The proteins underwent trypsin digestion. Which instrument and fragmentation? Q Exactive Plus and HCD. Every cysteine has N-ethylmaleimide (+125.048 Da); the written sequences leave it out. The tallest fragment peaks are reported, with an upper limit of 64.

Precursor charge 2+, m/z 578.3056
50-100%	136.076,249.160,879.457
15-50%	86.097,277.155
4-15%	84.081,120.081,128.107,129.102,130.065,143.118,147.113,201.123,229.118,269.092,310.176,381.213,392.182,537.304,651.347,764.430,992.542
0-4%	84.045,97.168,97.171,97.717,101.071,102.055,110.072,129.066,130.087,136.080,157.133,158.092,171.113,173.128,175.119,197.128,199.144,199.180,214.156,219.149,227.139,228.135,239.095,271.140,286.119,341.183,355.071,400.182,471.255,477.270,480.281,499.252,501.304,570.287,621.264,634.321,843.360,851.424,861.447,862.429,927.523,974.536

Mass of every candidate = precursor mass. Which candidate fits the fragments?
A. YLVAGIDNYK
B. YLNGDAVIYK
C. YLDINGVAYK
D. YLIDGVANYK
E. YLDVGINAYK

C, peptide YLDINGVAYK. The matched b and y ions number 5 for A, 5 for B, 11 for C, 6 for D and 8 for E.

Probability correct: 99%
Assigned peaks: imm K-NH3 84.081, imm L/I 86.097, y1-H2O 129.102, y1-NH3 130.087, imm Y 136.076, int. VA-CO 143.118, y1 147.113, int. VA 171.113, int. LD-CO 201.123, int. IN 228.135, int. LD 229.118, a2 249.160, int. NGV 271.140, b2 277.155, y2 310.176, y3 381.213, b3 392.182, int. DING 400.182, y4 480.281, y5 537.304, y6-NH3 634.321, y6 651.347, y7 764.430, y8-H2O 861.447, y8-NH3 862.429, y8 879.457, y9-H2O 974.536, y9 992.542